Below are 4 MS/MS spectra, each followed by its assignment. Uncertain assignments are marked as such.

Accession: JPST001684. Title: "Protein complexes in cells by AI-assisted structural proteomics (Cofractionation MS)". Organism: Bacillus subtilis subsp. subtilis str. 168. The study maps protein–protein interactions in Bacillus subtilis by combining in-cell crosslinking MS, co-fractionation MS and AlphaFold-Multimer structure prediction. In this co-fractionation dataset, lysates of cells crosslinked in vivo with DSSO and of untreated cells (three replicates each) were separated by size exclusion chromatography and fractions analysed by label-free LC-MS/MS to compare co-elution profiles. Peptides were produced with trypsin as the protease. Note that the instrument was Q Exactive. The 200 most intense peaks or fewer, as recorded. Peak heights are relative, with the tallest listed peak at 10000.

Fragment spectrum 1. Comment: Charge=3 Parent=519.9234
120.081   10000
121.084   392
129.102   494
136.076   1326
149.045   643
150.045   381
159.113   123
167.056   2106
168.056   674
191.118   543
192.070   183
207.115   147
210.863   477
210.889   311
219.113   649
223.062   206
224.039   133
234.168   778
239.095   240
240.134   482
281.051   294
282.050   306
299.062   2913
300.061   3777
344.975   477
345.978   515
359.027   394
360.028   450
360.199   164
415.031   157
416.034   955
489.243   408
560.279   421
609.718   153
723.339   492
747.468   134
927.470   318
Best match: SSLAFDTIYAEGQR (80%)
Precursor neutral mass: 1556.748 Da
Peak annotations: 120.081 -> imm(F), 121.084 -> imm(F) iso1, 136.076 -> imm(Y), 360.199 -> y3, 489.243 -> y4, 560.279 -> y5, 723.339 -> y6

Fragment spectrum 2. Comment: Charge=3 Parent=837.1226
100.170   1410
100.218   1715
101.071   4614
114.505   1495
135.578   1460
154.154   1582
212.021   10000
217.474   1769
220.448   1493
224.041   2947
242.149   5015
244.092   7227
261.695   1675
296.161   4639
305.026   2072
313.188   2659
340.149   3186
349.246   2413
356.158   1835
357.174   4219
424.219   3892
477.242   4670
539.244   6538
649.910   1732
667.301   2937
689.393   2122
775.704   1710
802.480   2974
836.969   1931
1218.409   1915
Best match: unassigned
Precursor neutral mass: 2508.346 Da

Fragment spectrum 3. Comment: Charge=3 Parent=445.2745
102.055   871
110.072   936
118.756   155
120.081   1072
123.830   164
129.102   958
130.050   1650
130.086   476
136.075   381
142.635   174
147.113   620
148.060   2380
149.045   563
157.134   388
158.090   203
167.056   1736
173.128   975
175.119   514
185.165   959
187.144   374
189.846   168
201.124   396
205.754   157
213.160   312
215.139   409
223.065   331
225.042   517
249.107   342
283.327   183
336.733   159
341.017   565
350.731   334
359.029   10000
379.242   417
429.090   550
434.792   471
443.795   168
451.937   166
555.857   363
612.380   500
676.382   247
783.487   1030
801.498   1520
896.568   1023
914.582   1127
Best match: not identified
Precursor neutral mass: 1332.802 Da

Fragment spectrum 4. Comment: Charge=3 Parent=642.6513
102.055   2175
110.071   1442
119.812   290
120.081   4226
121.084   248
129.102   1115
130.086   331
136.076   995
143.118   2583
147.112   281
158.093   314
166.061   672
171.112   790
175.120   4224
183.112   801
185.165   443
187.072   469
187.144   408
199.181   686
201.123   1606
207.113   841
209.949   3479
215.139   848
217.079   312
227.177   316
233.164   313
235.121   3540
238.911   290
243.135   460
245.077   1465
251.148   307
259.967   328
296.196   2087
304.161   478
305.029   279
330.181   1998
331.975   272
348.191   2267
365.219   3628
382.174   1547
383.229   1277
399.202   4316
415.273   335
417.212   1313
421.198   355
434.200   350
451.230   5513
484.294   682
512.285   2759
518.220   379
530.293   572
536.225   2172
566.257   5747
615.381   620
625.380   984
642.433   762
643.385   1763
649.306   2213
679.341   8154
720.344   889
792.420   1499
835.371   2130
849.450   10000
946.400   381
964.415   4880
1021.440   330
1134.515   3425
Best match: unidentified
Precursor neutral mass: 1924.932 Da